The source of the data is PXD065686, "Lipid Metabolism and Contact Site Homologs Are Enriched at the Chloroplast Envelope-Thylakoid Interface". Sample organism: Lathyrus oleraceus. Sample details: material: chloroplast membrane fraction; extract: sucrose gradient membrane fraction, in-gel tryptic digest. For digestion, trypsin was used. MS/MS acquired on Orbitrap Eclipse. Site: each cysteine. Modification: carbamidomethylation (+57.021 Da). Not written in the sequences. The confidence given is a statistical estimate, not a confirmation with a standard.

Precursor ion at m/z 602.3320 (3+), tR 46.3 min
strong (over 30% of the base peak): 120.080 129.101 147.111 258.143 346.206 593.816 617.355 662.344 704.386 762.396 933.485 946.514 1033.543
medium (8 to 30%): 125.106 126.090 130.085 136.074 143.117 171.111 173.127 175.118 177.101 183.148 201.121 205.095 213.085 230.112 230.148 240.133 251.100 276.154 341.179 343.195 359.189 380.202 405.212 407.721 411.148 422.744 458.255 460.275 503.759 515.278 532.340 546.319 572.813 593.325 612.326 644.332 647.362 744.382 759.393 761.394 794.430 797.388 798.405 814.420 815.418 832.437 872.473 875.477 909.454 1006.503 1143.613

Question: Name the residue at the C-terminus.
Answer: Lysine, i.e. K.

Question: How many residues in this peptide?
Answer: Number of residues: 17.

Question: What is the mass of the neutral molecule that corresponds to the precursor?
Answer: 1803.974 Da; that is (m/z − 1.00728) times 3.

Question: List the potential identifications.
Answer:
* FGVTKEPITQSASIAQK | firm

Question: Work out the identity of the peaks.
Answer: 147.111 (y1), 346.206 (y3), 230.148 (y4++), 546.319 (y5), 617.355 (y6), 704.386 (y7), 832.437 (y8), 933.485 (y9), 1143.613 (y11), 205.095 (b2), 405.212 (b4), 662.344 (b6), 759.393 (b7), 380.202 (b7++), 872.473 (b8), 129.101 (y1-H2O), 130.085 (y1-NH3), 258.143 (y2-NH3), 815.418 (y8-NH3), 407.721 (y8-H2O++), 515.278 (y10-NH3++), 644.332 (b6-H2O), 177.101 (a2), 173.127 (int. VT-CO), 201.121 (int. VT), 230.112 (int. TQ), 341.179 (int. TKE-H2O), 343.195 (int. ITQ), 359.189 (int. TKE), 458.255 (int. VTKE), 120.080 (immonium F)

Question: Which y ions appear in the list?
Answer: y1, y3, y4, y5, y6, y7, y8, y9 and y11.

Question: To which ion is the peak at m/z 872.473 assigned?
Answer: The ion b8 gives the peak at m/z 872.473; it corresponds to the first 8 residues (FGVTKEPI), charge 1+.

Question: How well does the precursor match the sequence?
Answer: Since the calculated m/z is 602.3316, the error works out to +0.6 ppm.